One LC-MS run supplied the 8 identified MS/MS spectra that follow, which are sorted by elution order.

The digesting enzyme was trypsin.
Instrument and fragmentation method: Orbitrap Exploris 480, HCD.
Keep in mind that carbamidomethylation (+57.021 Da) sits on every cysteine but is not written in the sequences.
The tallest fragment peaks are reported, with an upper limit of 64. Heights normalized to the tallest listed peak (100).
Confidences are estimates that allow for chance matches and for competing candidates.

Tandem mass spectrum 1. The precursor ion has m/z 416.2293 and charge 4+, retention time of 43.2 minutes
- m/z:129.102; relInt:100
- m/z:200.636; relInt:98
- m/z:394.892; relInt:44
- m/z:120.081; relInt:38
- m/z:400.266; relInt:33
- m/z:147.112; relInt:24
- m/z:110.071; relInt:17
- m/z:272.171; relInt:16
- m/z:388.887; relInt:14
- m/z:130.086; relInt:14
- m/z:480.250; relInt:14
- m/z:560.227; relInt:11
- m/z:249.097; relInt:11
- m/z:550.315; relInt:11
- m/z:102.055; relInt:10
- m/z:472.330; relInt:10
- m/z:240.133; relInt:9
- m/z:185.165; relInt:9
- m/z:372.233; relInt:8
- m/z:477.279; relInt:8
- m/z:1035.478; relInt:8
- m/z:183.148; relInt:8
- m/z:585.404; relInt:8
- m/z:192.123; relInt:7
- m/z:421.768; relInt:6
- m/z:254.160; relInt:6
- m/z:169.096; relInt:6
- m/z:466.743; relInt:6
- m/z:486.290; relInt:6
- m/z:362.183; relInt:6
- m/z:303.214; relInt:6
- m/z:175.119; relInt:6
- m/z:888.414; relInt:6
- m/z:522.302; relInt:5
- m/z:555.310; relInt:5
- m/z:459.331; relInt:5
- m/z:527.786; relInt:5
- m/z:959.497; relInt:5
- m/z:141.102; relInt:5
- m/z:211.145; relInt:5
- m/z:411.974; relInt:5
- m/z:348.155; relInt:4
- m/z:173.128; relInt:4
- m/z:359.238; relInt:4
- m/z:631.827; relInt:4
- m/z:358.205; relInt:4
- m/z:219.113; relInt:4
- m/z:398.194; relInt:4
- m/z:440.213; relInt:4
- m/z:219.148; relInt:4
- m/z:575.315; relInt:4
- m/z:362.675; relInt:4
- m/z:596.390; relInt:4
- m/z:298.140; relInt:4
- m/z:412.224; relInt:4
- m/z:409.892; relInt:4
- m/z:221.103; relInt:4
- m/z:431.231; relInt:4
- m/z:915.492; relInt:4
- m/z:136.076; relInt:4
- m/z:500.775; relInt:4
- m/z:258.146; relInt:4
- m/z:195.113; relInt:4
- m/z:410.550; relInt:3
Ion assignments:
- y1 +K, 147.112
- y2 +R, 303.214
- y3 +P, 400.266
- y3^2+, 200.636
- y8, 959.497
- y8^2+, 480.250
- b5, 575.315
- b9^2+, 500.775
- b11^2+ +FD, 631.827
- y1-H2O, 129.102
- y1-NH3, 130.086
- y3-NH3^2+, 192.123
- b2-NH3, 211.145
- p-NH3^4+, 411.974
- int. PAE, 298.140
- int. FAE, 348.155
- imm E, 102.055
- imm F, 120.081
- p-NH3^4+ isotope, 412.224
Interpretation: KVFAEKPAEFDPRK
ID confidence: 0.99
Close rivals: none found

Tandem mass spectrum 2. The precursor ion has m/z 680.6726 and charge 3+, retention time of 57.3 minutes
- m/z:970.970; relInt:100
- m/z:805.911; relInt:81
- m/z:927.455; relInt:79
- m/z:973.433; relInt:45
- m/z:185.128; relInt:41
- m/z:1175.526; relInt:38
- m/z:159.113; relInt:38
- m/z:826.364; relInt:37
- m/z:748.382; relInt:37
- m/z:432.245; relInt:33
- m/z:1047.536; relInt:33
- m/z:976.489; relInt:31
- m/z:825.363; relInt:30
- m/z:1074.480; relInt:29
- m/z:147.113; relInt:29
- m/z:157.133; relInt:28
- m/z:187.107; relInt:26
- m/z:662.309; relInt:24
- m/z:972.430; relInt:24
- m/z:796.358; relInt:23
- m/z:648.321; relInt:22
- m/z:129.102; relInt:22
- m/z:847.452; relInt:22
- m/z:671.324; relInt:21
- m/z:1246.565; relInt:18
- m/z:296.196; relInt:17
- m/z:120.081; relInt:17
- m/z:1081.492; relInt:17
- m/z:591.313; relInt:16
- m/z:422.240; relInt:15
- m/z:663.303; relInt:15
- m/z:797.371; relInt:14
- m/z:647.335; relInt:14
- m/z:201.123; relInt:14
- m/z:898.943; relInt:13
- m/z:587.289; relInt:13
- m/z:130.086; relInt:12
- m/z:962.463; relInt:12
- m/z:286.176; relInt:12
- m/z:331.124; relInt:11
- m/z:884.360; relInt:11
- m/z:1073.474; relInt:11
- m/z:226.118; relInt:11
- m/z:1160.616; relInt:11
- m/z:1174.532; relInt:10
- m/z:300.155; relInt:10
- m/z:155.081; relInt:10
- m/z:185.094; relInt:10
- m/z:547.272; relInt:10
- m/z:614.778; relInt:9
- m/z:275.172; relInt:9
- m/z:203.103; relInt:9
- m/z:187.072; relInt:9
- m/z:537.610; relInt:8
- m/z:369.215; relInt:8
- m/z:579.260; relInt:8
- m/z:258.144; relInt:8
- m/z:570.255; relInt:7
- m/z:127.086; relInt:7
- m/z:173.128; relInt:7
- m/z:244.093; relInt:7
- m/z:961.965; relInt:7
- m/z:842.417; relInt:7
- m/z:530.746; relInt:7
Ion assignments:
- y1 +K, 147.113
- y2 +Q, 275.172
- y3 +F, 422.240
- y13^2+, 805.911
- y15^2+ +GE, 898.943
- y16^2+ +G, 927.455
- y17^2+ +S, 970.970
- b2 +VS, 187.107
- y1-H2O, 129.102
- y1-NH3, 130.086
- y2-NH3, 258.144
- y12-H2O^2+, 748.382
- y17-H2O^2+, 961.965
- y17-NH3^2+, 962.463
- b3-H2O, 226.118
- a2, 159.113
- int. GGE, 244.093
- int. SGGE, 331.124
- imm F, 120.081
Interpretation: VSGGEPYLSRETNEVFQK
ID confidence: 0.90
Close rivals: none found
Apparently also in the isolation window: IATTFYDDPTSK [z=2] - b2 185.128, b3 286.176, y4 432.245, y5 547.272, y7 825.363, y8 972.430, y9 1073.474, y10 1174.532

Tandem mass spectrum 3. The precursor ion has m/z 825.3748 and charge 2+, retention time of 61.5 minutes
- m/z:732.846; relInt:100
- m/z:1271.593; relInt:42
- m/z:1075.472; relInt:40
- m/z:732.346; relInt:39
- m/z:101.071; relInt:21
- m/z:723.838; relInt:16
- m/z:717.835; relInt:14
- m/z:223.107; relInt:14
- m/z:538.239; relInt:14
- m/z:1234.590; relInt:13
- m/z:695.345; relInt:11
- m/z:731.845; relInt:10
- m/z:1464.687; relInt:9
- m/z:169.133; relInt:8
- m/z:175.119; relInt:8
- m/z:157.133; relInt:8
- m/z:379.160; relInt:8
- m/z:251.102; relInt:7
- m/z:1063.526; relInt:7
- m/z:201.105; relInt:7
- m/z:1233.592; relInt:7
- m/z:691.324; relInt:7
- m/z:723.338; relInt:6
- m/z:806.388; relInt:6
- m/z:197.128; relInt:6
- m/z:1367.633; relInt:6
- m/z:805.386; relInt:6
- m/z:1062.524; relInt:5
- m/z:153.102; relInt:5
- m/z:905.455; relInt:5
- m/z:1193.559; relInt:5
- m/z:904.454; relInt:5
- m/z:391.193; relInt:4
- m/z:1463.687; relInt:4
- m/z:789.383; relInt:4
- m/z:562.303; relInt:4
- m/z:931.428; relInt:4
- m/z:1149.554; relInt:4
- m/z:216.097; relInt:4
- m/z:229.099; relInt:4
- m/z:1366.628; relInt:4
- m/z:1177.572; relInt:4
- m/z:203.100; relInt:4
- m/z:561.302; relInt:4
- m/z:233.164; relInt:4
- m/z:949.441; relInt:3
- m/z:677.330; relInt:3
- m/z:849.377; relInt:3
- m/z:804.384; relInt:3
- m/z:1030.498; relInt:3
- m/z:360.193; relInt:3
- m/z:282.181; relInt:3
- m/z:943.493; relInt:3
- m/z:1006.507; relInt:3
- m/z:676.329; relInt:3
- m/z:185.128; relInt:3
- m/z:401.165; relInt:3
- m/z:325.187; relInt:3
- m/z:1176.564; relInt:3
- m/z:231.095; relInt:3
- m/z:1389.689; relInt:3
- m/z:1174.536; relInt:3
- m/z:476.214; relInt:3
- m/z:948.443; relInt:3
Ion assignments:
- y1 +R, 175.119
- y7, 849.377
- y9 +PE, 1075.472
- y9^2+, 538.239
- y10 +V, 1174.536
- y11 +P, 1271.593
- b2 +SY, 251.102
- b3 +Q, 379.160
- b4 +P, 476.214
- y12-H2O^2+, 691.324
- a2, 223.107
- int. QPV, 325.187
- imm Q, 101.071
Interpretation: SYQPVPEMDEEAVR
ID confidence: 0.90
Close rivals: none found

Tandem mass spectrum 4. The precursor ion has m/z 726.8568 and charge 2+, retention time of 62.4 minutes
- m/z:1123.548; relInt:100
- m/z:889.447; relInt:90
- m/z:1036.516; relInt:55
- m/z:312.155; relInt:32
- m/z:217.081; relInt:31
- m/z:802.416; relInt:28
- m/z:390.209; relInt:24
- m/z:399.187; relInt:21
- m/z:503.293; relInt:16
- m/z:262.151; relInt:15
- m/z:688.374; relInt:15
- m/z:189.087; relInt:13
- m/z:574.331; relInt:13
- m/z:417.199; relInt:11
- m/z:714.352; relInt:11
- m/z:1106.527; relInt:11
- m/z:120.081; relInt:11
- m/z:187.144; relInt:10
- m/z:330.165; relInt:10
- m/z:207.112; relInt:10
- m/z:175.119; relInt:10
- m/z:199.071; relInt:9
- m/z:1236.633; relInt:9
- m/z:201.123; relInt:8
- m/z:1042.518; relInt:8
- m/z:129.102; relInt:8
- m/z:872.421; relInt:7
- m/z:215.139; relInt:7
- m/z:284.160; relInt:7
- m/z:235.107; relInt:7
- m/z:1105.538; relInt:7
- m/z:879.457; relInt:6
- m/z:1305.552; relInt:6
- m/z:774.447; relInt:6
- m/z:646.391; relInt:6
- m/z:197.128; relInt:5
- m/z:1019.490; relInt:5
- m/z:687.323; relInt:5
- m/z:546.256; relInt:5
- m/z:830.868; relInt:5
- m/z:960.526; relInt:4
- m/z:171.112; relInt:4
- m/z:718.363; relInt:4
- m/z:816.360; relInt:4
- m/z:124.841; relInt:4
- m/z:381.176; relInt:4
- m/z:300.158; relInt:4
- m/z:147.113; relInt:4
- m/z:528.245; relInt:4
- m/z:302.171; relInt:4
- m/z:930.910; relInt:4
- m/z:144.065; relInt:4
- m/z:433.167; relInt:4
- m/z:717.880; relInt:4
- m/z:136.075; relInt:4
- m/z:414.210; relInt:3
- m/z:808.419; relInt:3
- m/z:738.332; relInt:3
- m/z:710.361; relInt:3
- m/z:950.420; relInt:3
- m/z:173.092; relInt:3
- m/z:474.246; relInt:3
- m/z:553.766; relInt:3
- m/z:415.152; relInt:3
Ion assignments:
- y1 +R, 175.119
- y2 +S, 262.151
- y3 +Q, 390.209
- y4 +I, 503.293
- y5 +A, 574.331
- y6 +N, 688.374
- y7 +N, 802.416
- y8 +S, 889.447
- y9 +F, 1036.516
- y10 +S, 1123.548
- y11 +I, 1236.633
- b2 +DT, 217.081
- b3 +I, 330.165
- b4 +S, 417.199
- b9, 950.420
- y8-NH3, 872.421
- y9-NH3, 1019.490
- y10-H2O, 1105.538
- y10-NH3, 1106.527
- y10-NH3^2+, 553.766
- b2-H2O, 199.071
- b3-H2O, 312.155
- b4-H2O, 399.187
- b5-H2O, 546.256
- a2, 189.087
- a3, 302.171
- int. TI-CO, 187.144
- int. TI-H2O, 197.128
- int. IS, 201.123
- int. SF-CO, 207.112
- int. TI, 215.139
- int. SF, 235.107
- imm F, 120.081
Interpretation: DTISFSNNAIQSR
ID confidence: 0.99
Close rivals: none found

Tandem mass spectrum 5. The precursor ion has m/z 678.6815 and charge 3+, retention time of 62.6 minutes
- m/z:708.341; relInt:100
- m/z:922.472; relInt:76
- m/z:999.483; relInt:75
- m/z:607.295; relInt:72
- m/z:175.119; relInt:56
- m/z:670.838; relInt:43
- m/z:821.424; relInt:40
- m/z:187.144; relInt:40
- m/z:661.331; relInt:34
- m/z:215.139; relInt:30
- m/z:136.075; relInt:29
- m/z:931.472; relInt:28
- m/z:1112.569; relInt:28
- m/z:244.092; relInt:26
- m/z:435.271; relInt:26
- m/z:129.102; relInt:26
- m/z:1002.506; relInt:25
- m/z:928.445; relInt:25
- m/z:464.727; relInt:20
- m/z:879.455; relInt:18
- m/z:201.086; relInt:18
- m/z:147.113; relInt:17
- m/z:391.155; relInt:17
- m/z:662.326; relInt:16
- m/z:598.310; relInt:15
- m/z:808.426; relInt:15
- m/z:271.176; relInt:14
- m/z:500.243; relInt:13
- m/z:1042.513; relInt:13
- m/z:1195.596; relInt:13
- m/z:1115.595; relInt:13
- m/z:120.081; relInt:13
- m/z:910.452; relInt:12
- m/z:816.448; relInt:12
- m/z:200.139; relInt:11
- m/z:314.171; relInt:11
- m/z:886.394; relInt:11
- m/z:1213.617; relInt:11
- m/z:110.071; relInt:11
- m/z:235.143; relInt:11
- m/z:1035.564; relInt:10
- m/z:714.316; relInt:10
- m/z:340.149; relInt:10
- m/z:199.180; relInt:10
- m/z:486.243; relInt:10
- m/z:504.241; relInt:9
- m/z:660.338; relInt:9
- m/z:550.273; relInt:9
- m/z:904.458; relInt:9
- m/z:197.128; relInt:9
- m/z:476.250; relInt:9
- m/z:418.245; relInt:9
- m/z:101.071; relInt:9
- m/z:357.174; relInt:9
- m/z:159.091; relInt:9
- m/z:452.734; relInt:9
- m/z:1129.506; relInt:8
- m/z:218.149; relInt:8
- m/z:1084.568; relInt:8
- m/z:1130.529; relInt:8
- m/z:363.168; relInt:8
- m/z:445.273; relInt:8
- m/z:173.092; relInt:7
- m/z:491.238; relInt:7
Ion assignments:
- y1 +R, 175.119
- y4 +NNF, 550.273
- y5 +G, 607.295
- y6 +T, 708.341
- y7 +L, 821.424
- y8 +T, 922.472
- y9 +I, 1035.564
- y16^2+, 910.452
- b2 +LT, 215.139
- b8, 928.445
- b8^2+, 464.727
- b9 +A, 999.483
- b9^2+, 500.243
- b10 +I, 1112.569
- b11 +T, 1213.617
- y8-H2O, 904.458
- y8-H2O^2+, 452.734
- b2-H2O, 197.128
- b9-H2O^2+, 491.238
- b11-H2O, 1195.596
- b11-H2O^2+, 598.310
- a2, 187.144
- a10, 1084.568
- imm F, 120.081
Interpretation: LTVDRNNDAITLTGNNFR
ID confidence: 0.99
Close rivals: none found

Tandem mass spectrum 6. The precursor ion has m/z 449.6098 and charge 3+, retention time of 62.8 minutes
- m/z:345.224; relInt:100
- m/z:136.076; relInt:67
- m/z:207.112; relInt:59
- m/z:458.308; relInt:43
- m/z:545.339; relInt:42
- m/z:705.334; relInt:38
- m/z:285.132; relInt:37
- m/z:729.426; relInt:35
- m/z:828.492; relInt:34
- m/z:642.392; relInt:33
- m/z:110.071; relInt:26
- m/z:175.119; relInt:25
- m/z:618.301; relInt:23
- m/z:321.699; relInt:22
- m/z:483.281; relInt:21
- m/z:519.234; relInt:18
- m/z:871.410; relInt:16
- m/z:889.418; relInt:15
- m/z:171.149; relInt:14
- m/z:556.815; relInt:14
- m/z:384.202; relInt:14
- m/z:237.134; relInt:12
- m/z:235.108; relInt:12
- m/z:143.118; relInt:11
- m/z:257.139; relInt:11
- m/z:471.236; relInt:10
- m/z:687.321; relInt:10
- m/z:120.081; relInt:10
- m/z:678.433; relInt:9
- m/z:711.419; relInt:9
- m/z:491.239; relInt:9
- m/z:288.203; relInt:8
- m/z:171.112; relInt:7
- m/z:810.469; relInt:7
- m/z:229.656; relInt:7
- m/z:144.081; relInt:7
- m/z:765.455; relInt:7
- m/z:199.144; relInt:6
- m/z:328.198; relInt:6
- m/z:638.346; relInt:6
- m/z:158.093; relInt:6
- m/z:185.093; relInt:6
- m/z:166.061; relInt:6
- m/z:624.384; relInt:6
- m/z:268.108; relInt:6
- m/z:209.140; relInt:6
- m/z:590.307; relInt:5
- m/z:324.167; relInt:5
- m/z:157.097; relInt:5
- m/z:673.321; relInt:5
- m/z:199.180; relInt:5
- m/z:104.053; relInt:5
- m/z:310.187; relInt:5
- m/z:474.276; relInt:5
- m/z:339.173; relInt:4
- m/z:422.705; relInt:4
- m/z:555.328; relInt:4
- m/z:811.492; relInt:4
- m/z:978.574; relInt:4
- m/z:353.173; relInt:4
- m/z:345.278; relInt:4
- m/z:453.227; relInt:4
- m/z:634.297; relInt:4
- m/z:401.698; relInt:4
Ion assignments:
- y6, 678.433
- y7 +S, 765.455
- y9 +NV, 978.574
- y12^2+ +VAV, 624.384
- b2 +VV, 199.144
- a2, 171.149
- imm H, 110.071
Interpretation: VVAVNVSPLLAHK
ID confidence: 0.90
Close rivals: none found
Apparently also in the isolation window: AYFHVSPSIGIR [z=3] - y1 175.119, b2 235.108, y2 288.203, y3 345.224, y4 458.308, b4 519.234, y5 545.339, b5 618.301, y6 642.392, b6 705.334, y7 729.426, y8 828.492, b8 889.418

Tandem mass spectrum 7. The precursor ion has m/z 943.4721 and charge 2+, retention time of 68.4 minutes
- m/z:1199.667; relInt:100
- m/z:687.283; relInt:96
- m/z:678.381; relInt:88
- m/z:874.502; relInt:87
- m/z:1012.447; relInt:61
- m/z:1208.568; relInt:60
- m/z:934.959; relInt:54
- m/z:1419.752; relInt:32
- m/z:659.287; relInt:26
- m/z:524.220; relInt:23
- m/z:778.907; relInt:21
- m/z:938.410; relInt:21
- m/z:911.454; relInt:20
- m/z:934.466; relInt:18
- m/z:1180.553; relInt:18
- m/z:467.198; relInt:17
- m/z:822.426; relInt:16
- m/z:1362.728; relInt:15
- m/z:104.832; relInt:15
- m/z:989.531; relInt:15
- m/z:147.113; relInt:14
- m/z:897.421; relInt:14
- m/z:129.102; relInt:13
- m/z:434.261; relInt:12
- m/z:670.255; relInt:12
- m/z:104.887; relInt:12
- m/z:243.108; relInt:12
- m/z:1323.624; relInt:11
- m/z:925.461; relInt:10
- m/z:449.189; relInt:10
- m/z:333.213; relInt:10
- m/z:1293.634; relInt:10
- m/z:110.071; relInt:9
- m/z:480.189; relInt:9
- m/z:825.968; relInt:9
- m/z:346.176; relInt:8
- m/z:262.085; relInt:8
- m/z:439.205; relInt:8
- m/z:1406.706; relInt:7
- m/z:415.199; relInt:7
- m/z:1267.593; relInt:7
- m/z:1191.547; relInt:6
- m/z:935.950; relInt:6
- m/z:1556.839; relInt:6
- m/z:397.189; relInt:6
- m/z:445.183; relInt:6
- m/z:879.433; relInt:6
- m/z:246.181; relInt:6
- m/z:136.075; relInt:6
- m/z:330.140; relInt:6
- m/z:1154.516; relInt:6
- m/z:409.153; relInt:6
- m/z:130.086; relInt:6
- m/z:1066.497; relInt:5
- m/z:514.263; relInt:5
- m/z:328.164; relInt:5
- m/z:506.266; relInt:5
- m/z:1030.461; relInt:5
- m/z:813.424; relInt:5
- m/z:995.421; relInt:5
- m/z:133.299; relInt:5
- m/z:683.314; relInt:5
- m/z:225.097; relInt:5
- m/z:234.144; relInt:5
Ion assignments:
- y1 +K, 147.113
- y2 +V, 246.181
- y3 +S, 333.213
- y4 +T, 434.261
- y6 +PF, 678.381
- y8 +PV, 874.502
- y9 +D, 989.531
- y11 +PI, 1199.667
- y12 +Y, 1362.728
- y13 +G, 1419.752
- y14^2+ +H, 778.907
- y15^2+ +S, 822.426
- b2 +NQ, 243.108
- b3 +S, 330.140
- b4 +H, 467.198
- b5 +G, 524.220
- b6 +Y, 687.283
- b8 +PI, 897.421
- b9 +D, 1012.447
- b11 +PV, 1208.568
- y1-H2O, 129.102
- y1-NH3, 130.086
- y15-H2O^2+, 813.424
- b2-H2O, 225.097
- b4-H2O, 449.189
- b6-NH3, 670.255
- b9-NH3, 995.421
- b11-NH3, 1191.547
- a4, 439.205
- a6, 659.287
- p-H2O^2+, 934.466
- p-NH3^2+, 934.959
- int. PFT-H2O, 328.164
- int. PFT, 346.176
- int. SHGY, 445.183
- imm H, 110.071
- imm Y, 136.075
Interpretation: NQSHGYPIDPVPFTSVK
ID confidence: 0.99
Close rivals: none found

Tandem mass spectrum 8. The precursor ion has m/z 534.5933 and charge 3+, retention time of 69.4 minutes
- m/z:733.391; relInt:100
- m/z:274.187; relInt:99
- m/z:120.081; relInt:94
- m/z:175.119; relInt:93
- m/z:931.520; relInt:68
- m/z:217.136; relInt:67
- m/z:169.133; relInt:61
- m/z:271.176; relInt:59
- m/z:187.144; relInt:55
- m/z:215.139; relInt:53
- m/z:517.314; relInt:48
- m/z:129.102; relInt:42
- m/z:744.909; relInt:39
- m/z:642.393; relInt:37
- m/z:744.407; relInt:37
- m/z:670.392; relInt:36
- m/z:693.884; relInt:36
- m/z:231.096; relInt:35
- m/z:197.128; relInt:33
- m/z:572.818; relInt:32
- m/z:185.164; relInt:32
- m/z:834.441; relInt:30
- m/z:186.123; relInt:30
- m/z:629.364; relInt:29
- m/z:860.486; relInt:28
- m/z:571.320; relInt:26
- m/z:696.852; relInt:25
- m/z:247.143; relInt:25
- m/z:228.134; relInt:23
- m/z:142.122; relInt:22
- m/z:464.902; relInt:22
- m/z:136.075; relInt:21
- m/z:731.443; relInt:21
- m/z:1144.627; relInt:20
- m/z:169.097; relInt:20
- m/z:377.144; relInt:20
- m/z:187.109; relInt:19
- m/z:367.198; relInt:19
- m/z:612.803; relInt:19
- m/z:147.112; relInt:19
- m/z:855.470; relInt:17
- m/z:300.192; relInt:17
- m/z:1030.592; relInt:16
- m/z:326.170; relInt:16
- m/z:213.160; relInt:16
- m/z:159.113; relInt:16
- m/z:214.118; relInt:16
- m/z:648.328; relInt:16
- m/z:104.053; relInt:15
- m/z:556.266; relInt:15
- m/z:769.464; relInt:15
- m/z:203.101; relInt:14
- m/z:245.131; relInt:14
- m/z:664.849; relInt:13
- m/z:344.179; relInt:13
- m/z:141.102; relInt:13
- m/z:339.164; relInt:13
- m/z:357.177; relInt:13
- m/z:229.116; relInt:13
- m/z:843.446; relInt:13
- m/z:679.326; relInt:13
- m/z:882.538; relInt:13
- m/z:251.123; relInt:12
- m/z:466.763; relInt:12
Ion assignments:
- y1 +K, 147.112
- y6, 733.391
- y6^2+, 367.198
- y7 +T, 834.441
- y11^2+, 679.326
- b2 +IM, 245.131
- y1-H2O, 129.102
- a2, 217.136
- imm M, 104.053
- imm F, 120.081
Interpretation: IMFDNFTPEMTKK
ID confidence: 0.90
Close rivals: none found
Apparently also in the isolation window: ITEINVAETLKDVR [z=3] - y1 175.119, b2 215.139, y2 274.187, b3 344.179, y6 731.443, y7 860.486, y8 931.520, y9 1030.592, y10 1144.627